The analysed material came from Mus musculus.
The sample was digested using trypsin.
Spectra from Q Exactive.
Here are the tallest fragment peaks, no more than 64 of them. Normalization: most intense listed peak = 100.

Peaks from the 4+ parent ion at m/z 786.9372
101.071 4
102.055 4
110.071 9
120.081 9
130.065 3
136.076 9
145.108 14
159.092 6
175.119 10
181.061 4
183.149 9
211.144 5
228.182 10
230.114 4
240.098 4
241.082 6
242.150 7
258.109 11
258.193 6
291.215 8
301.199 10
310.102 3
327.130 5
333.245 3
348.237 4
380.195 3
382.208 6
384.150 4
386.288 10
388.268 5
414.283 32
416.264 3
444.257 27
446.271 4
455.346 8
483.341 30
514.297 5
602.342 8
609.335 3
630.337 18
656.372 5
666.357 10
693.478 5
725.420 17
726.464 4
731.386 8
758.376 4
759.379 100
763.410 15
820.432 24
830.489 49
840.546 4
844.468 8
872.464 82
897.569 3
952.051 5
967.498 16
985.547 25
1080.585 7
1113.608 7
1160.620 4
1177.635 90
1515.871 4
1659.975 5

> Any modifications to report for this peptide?
Yep: an iTRAQ 4-plex tag on the N-terminus and an iTRAQ 4-plex tag on K15.

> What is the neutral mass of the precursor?
3143.720 Da, calculated as (m/z − 1.00728) × 4.

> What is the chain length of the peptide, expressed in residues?
Residue count: 26.

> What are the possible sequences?
[iTRAQ4plex]-IGEWELIQESGVPLK[iTRAQ4plex]PLFGPGYTGIR
Est. probability: 0.99
Other possibilities: none in contention

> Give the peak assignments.
| m/z | ion |
|---|---|
| 175.119 | y1 +R |
| 446.271 | y4 +TGI |
| 609.335 | y5 +Y |
| 666.357 | y6 +G |
| 763.410 | y7 +P |
| 382.208 | y7(2+) |
| 820.432 | y8 +G |
| 967.498 | y9 +F |
| 1080.585 | y10 +L |
| 1177.635 | y11 +P |
| 725.420 | y12(2+) +K[iTRAQ4plex] |
| 1659.975 | y14 +PL |
| 830.489 | y14(2+) |
| 952.051 | y17(2+) +SGV |
| 258.193 | b1 +[iTRAQ4plex]-I |
| 444.257 | b3 +GE |
| 630.337 | b4 +W |
| 759.379 | b5 +E |
| 872.464 | b6 +L |
| 985.547 | b7 +I |
| 1113.608 | b8 +Q |
| 1160.620 | y11-NH3 |
| 416.264 | a3 |
| 602.342 | a4 |
| 731.386 | a5 |
| 844.468 | a6 |
| 183.149 | int. PL-CO |
| 211.144 | int. PL |
| 230.114 | int. QE-CO |
| 240.098 | int. QE-H2O |
| 242.150 | int. IQ |
| 258.109 | int. QE |
| 386.288 | int. LK[iTRAQ4plex] |
| 483.341 | int. PLK[iTRAQ4plex] |
| 693.478 | int. PLK[iTRAQ4plex]PL |
| 840.546 | int. PLK[iTRAQ4plex]PLF |
| 101.071 | imm. Q |
| 102.055 | imm. E |
| 120.081 | imm. F |
| 136.076 | imm. Y |
| 159.092 | imm. W |
| 145.108 | intact tag |

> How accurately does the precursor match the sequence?
From the calculated m/z, 786.9388, an error of -2.1 ppm follows.

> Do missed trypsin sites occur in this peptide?
Missed cleavages: none.

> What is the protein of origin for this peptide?
Ubiquitin carboxyl-terminal hydrolase 5 (Usp5, P56399), residues 304 to 329.

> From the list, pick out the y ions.
y1, y4, y5, y6, y7, y8, y9, y10, y11, y12, y14 and y17.